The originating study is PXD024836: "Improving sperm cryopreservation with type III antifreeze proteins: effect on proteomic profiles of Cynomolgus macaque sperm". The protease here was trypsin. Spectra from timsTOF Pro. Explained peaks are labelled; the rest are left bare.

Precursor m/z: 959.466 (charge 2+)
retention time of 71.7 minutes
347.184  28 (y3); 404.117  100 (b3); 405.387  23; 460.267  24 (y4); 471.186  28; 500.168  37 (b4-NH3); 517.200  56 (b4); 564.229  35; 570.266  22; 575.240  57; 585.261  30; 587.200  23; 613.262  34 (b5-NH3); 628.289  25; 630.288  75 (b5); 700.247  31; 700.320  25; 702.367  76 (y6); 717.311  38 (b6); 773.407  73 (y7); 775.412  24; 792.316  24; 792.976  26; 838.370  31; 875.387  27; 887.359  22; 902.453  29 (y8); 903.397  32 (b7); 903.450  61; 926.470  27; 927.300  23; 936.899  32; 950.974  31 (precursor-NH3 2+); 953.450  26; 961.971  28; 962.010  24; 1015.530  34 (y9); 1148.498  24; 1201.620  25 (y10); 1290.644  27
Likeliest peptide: C(cam)NELLSWLEANQLAEK (99%)
Modifications: carbamidomethylation on C1
Elemental formula: C83H132N22O28S
Calculated mass: 1916.9302 Da
Share of listed intensity explained: 49%